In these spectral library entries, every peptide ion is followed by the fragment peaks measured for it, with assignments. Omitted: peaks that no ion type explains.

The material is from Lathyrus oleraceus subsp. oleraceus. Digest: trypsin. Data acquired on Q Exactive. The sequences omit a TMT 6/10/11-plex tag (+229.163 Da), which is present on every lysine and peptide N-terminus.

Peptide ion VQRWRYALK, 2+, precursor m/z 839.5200
mz[136.076] = 6 (Imm-Y)
mz[230.170] = 100 (cleaved tag)
mz[376.275] = 40 (y1)
mz[429.303] = 7 (a2)
mz[457.297] = 28 (b2)
mz[489.360] = 22 (y2)
mz[560.397] = 19 (y3)
mz[723.460] = 23 (y4)
mz[927.581] = 3 (a5)
mz[938.556] = 3 (b5-NH3)
mz[955.577] = 29 (b5)
mz[1101.613] = 2 (b6-NH3)
mz[1118.643] = 14 (b6)
mz[1189.680] = 9 (b7)
mz[1221.743] = 2 (y7)
mz[1302.755] = 2 (b8)
Conf.: 0.99

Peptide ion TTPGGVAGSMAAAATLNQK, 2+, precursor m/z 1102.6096
mz[155.081] = 4 (int(PG))
mz[212.103] = 8 (int(PGG))
mz[214.119] = 5 (int(GGV))
mz[230.170] = 100 (cleaved tag)
mz[303.223] = 21 (a1)
mz[311.172] = 17 (int(PGGV))
mz[331.218] = 57 (b1)
mz[376.275] = 31 (y1)
mz[382.210] = 7 (int(PGGVA))
mz[404.269] = 23 (a2)
mz[414.254] = 14 (b2-H2O)
mz[432.266] = 52 (b2)
mz[504.334] = 19 (y2)
mz[618.375] = 25 (y3)
mz[643.360] = 18 (b5)
mz[714.435] = 16 (y4-NH3)
mz[731.465] = 20 (y4)
mz[742.429] = 19 (b6)
mz[813.464] = 10 (b7)
mz[903.551] = 24 (y6)
mz[974.580] = 9 (y7)
mz[1159.589] = 10 (b11)
mz[2204.208] = 30 (p)
Conf.: 0.99

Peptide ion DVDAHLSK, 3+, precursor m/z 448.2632
mz[110.072] = 75 (Imm-H)
mz[181.108] = 3 (int(AH-CO))
mz[209.103] = 7 (int(AH))
mz[223.155] = 3 (y2-H2O 2+)
mz[230.170] = 19 (cleaved tag)
mz[251.150] = 3 (int(HL))
mz[345.197] = 15 (b1)
mz[376.275] = 11 (y1)
mz[416.270] = 4 (a2)
mz[444.265] = 8 (b2)
mz[445.297] = 1 (y2-H2O)
mz[463.308] = 41 (y2)
mz[558.381] = 1 (y3-H2O)
mz[559.292] = 100 (b3)
mz[576.392] = 26 (y3)
mz[602.335] = 6 (a4)
mz[630.330] = 42 (b4)
mz[713.451] = 2 (y4)
mz[739.394] = 10 (a5)
mz[767.386] = 5 (b5)
Conf.: 0.99